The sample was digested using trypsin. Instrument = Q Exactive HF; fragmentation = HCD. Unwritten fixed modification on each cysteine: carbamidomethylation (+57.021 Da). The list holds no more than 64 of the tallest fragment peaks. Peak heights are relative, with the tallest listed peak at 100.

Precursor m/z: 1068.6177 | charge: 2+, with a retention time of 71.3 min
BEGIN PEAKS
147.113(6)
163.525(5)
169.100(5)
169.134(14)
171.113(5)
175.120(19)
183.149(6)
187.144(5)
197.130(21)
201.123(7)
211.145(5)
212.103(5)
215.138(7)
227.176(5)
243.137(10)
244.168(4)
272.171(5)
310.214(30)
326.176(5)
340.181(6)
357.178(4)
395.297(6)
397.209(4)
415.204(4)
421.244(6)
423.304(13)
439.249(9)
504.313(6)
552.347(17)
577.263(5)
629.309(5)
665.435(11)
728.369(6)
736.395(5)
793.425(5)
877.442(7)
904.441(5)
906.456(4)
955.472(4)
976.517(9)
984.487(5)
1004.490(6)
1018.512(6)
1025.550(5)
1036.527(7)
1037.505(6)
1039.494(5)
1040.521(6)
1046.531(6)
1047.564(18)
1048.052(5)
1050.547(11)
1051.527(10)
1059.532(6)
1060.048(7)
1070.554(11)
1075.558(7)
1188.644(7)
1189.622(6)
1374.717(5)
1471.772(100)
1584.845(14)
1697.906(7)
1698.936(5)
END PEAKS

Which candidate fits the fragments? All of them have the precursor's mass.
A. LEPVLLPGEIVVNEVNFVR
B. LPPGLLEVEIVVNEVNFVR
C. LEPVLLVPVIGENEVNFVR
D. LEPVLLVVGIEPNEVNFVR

A, that is, LEPVLLPGEIVVNEVNFVR. b and y ion matches: 12 for A, 4 for B, 10 for C and 10 for D.

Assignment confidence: 99%
Ions assigned:
* 175.12 = y1
* 215.14 = a2
* 243.14 = b2
* 340.18 = b3
* 421.24 = b4-H2O
* 439.25 = b4
* 552.35 = b5
* 665.44 = b6
* 736.40 = y13++
* 877.44 = y7
* 976.52 = y8
* 1188.64 = y10
* 1374.72 = y12
* 1471.77 = y13
* 1584.85 = y14
* 1697.91 = b16-H2O
* 1698.94 = b16-NH3